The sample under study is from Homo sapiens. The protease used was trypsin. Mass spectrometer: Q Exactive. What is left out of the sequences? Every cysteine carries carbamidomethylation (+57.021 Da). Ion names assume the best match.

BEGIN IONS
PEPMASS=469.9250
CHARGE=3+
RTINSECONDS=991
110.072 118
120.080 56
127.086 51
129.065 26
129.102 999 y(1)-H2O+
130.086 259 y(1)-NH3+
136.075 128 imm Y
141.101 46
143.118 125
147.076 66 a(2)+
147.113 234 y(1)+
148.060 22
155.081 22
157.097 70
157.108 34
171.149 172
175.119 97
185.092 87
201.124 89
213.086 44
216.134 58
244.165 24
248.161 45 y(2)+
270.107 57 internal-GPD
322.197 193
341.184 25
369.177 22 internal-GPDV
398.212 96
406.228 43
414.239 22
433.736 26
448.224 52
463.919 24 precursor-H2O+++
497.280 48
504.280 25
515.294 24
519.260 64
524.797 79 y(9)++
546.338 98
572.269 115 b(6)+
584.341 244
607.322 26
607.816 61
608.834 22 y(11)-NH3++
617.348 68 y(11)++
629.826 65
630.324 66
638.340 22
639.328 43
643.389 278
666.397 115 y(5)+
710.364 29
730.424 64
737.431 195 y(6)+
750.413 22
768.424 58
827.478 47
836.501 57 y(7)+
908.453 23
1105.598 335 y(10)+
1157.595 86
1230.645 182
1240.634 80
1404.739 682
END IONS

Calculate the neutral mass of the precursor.
The value is 1406.753 Da, the product of (m/z − 1.00728) and 3.

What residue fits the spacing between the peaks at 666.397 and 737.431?
Gap 71.034: alanine (A), residue mass 71.037.

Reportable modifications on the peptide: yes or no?
No, there is none to report.

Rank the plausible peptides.
SSKGPDVAYRVTK 99%

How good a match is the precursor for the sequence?
Theoretical m/z = 469.9245, thus error = +1.0 ppm.

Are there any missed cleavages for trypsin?
2 missed, following K3 and R10.